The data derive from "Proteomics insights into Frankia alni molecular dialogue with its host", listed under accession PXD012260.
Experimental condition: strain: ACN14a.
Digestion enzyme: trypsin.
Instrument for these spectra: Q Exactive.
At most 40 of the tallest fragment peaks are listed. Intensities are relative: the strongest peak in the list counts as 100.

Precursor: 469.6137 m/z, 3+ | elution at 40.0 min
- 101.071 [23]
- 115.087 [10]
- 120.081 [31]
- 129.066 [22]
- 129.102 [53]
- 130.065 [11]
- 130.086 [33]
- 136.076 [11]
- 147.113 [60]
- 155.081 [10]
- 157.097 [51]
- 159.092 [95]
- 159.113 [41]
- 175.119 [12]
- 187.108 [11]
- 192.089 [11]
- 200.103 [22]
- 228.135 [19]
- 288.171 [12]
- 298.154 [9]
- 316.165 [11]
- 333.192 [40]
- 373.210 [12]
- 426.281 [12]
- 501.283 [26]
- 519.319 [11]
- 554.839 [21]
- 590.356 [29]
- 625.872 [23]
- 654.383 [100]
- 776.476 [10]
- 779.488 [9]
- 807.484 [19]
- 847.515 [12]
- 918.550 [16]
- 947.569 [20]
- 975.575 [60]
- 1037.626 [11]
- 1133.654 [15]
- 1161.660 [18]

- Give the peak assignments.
  101.071 = GA-CO internal, 129.066 = GA internal, 129.102 = a2, 130.086 = y1-NH3, 147.113 = y1, 157.097 = b2, 159.092 = W immonium, 200.103 = GAA internal, 228.135 = b3, 316.165 = y2-NH3, 333.192 = y2, 501.283 = y4, 519.319 = y9²⁺, 554.839 = y10²⁺, 590.356 = y11²⁺, 625.872 = y12²⁺, 654.383 = y13²⁺, 1037.626 = y9

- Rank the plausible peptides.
  VGAAAGLRPLPAWK
Reliability: 99%

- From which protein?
  Methylenetetrahydrofolate reductase (FRAAL3686, Q0RJI3), residues 162 to 175.